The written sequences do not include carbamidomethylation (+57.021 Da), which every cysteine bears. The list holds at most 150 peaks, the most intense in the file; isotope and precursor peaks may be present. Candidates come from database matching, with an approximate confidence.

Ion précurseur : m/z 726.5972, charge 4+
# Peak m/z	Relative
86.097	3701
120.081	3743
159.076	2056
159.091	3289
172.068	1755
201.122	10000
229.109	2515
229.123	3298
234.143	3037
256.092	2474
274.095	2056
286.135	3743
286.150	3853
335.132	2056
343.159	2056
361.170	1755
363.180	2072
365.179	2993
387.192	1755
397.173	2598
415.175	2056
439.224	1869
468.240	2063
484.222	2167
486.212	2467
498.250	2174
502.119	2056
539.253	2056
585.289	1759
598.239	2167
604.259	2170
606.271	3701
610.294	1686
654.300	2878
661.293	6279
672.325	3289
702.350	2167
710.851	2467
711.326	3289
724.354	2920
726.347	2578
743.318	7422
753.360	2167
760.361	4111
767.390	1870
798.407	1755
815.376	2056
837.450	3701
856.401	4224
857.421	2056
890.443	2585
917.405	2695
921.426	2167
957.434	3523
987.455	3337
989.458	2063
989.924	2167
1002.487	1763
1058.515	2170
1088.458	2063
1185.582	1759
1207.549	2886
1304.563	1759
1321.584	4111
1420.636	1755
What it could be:
1. DLGLGDTVEGLDAQVVNGYMIHDQESK [0.99]
Mods: none
Elemental formula: C123H195N33O46S
Theoretical neutral mass: 2902.3655 Da
Intensity explained: 48%
Bonds covered: 16 of 26
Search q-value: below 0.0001
From protein: Squalene monooxygenase (SQLE, Q14534)
Taxon: Homo sapiens
Order taken from the database: D1-G3, L4-T7, V8-E9, A13-Q14, G18-Y19, D23-Q24, S26-K27
Assignments: 234.143 [y2]; 363.180 [y3]; 606.271 [y5]; 743.318 [y6]; 856.401 [y7]; 987.455 [y8]; 1207.549 [y10]; 1321.584 [y11]; 661.293 [y11(2+)]; 1420.636 [y12]; 760.361 [y13(2+)]; 917.405 [y16(2+)]; 1002.487 [y18(2+)]; 286.135 [b3]; 672.325 [b7]; 957.434 [b10]; 1185.582 [b12]; 1304.563 [y11-NH3]; 815.376 [y14-H2O(2+)]; 654.300 [b7-H2O]; 753.360 [b8-H2O]; 201.122 [a2]; 335.132 [NGY internal]; 343.159 [GLGD internal]; 86.097 [imm L/I]

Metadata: Organism: Homo sapiens. The sample: material: induced pluripotent stem cells; strain: 32R1-P32. Peptides were produced with trypsin as the protease. The peptides were measured on TripleTOF 5600.